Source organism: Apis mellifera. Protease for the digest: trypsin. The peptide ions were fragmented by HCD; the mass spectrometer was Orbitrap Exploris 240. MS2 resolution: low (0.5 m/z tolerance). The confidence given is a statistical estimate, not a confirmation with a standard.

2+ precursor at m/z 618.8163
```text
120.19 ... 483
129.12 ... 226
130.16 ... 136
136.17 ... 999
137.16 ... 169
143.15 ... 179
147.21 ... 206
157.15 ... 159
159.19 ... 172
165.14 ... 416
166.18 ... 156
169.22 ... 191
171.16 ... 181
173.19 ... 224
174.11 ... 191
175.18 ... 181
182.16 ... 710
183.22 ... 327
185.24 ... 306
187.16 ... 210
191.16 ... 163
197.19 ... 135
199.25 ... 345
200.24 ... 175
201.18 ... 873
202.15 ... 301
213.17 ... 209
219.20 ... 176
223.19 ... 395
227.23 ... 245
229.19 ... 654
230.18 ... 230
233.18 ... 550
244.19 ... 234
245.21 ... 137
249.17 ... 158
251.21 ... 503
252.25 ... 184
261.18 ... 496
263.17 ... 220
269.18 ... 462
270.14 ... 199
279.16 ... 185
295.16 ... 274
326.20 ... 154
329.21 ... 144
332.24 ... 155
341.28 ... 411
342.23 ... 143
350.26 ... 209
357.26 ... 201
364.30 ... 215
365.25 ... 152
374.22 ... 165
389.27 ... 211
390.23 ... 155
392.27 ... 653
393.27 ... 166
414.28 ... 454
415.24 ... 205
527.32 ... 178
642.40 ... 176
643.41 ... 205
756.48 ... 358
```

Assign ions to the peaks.
y1 (182.16) | y2 (269.18) | b2 (229.19) | b3 (392.27) | b5 (642.40) | b3-H2O (374.22) | a2 (201.18) | a3 (364.30) | Imm-Y (136.17) | b3 iso1 (393.27)

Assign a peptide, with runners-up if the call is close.
VEYLHLVNSY 0.99

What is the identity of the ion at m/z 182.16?
The peak at m/z 182.16 belongs to y1, i.e. the last residue (Y), charge 1+.